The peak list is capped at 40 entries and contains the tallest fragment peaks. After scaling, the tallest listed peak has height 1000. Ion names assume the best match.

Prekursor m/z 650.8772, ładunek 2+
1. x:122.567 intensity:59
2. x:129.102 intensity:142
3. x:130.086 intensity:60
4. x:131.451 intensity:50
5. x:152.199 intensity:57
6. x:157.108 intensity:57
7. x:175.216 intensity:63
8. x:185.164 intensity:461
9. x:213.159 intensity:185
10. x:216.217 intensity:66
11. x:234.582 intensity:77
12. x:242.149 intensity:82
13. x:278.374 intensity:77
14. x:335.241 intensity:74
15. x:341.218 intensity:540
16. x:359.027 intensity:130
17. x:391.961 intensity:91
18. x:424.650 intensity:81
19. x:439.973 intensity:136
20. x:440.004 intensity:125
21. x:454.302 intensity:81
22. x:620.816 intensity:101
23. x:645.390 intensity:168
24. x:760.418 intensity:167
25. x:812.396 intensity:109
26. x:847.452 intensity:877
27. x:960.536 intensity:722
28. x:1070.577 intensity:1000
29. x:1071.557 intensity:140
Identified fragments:
645.390	y6
760.418	y7
847.452	y8
960.536	y9
213.159	b2
341.218	b3
454.302	b4
129.102	y1-H2O
130.086	y1-NH3
1070.577	y10-H2O
1071.557	y10-NH3
185.164	a2
242.149	internal QL
What it could be:
  LVQLSDSNALIK - fairly high
Modified residues: none | Elemental formula: C57H101N15O19 | Calculated mass: 1299.7398 Da | Bonds covered: 5 of 11 | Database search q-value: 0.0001 | Order taken from the database: L1-V2, S7-K12

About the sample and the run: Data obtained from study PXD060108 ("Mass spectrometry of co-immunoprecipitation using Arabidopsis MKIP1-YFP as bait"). Taxonomy: Arabidopsis thaliana. Sample conditions: strain: Col-0; extract: anti-YFP co-immunoprecipitate. Proteins were digested with trypsin. Instrument: Q Exactive. The peak lists were processed by MaxQuant, which moves fragments of known charge to their 1+ m/z.